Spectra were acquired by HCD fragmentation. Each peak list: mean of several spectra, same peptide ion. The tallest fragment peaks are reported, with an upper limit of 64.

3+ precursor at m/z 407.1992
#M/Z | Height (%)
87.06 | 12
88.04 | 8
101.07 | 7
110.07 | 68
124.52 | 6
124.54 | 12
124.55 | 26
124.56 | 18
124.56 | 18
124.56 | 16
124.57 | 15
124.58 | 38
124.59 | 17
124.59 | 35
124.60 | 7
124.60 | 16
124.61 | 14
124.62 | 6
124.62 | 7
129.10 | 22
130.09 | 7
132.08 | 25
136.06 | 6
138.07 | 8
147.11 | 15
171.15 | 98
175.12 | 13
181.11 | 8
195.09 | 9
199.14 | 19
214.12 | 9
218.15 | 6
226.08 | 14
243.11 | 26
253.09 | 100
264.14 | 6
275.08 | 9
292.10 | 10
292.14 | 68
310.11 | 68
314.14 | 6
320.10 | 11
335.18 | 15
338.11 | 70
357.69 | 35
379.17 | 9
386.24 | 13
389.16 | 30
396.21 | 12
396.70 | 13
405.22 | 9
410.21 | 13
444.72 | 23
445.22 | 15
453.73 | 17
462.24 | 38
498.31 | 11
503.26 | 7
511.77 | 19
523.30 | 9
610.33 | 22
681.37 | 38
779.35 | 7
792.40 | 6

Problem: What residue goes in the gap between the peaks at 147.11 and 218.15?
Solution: The step is 71.04; alanine (A) has residue mass 71.04 and matches it.

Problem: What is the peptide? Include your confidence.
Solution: {"VVNQASHVS[Phospho]AK": "95%"}

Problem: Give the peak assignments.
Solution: 147.11 [y1] | 218.15 [y2] | 779.35 [y7] | 199.14 [b2] | 129.10 [y1-H2O] | 130.09 [y1-NH3] | 386.24 [y4-H3PO4] | 523.30 [y5-H3PO4] | 610.33 [y6-H3PO4] | 681.37 [y7-H3PO4] | 405.22 [y8-H3PO4++] | 445.22 [y8-H2O++] | 462.24 [y9-H3PO4++] | 511.77 [y10-H3PO4++] | 171.15 [a2] | 314.14 [int. NQA] | 320.10 [int. VS[Phospho]A-H2O] | 338.11 [int. VS[Phospho]A] | 87.06 [Imm-N] | 101.07 [Imm-Q] | 110.07 [Imm-H]

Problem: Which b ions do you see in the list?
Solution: b2.

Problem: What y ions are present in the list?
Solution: y1, y2 and y7.